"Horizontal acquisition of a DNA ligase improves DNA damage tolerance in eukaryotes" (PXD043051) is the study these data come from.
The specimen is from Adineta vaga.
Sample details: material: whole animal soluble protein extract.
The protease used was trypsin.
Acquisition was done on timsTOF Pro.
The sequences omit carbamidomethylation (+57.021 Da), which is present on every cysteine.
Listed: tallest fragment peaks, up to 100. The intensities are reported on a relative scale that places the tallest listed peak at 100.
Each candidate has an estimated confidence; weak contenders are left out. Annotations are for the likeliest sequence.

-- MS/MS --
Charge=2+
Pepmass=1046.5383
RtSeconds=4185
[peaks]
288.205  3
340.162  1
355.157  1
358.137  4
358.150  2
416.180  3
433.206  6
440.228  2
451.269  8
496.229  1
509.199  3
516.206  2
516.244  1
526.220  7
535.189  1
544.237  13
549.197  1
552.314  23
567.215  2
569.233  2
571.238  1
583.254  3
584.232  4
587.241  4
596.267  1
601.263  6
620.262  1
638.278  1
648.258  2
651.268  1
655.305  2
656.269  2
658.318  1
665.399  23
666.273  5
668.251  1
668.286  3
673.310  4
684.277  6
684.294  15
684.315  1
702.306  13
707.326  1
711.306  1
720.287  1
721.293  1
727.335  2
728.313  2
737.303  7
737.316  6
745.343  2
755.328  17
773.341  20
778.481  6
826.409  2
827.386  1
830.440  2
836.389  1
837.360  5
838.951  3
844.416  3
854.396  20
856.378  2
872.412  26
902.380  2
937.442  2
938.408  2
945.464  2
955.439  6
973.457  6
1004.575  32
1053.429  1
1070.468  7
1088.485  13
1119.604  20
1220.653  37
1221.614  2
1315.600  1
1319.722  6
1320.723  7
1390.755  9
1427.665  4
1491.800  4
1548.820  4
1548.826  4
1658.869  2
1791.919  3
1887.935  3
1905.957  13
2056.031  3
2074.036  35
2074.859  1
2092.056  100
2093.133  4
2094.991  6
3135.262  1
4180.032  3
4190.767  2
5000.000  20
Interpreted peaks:
y2: 288.21
y3: 451.27
y12: 1390.76
y13: 1491.80
y14: 1548.83
y15++: 838.95
y16: 1791.92
y17: 1905.96
b4: 416.18
b5: 544.24
b6: 601.26
b7: 702.31
y15-H2O: 1658.87
y15-NH3++: 830.44
y17-H2O: 1887.94
b5-H2O: 526.22
b6-H2O: 583.25
b6-NH3: 584.23
b7-H2O: 684.29
a5: 516.24
p: 2092.06
Proposed sequence: SVNDQGTTVTDPEIIAYIR, probability 0.90
Mods: none
Theoretical neutral mass: 2091.0484 Da
Precursor error: +6.5 ppm
Explained intensity: 32%
Bonds covered: 8 of 18
Precursor neutral mass: 2091.062 Da